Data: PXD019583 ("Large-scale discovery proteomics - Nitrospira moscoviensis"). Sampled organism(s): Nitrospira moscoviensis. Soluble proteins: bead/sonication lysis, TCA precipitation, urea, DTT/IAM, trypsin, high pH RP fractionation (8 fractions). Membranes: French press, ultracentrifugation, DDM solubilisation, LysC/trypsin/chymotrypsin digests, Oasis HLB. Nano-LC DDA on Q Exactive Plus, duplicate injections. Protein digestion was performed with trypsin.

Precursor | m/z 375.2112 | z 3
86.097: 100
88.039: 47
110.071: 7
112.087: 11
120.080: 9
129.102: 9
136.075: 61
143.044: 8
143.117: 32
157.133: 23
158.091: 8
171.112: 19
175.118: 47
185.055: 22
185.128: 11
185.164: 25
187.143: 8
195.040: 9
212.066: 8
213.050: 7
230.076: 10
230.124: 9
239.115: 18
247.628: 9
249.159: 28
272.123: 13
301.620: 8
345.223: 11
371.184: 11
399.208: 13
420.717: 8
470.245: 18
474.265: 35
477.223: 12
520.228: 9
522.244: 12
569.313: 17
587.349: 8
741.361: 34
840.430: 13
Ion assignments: {"175.118": "y1", "399.208": "y3", "470.245": "y4", "569.313": "y5", "741.361": "y7", "371.184": "y7 2+", "840.430": "y8", "420.717": "y8 2+", "171.112": "b2", "158.091": "y1-NH3", "143.117": "a2", "157.133": "int(AI-CO)", "185.128": "int(AI)", "272.123": "int(VGD)", "86.097": "imm L/I", "88.039": "imm D", "110.071": "imm H", "112.087": "imm R-NH3"}
ID: VAIVGDVAHSR [99%]
Mods: none | Molecular formula: C48H82N16O15 | Calculated monoisotopic mass: 1122.6146 Da | Error: -2.5 ppm | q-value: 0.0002 | Source protein: Aspartate carbamoyltransferase (pyrB, A0A0K2GFI1) | Organism: Nitrospira moscoviensis | Precursor neutral mass: 1122.612 Da | Stretches of unproven order: V1-A2, G5-D6, H9-S10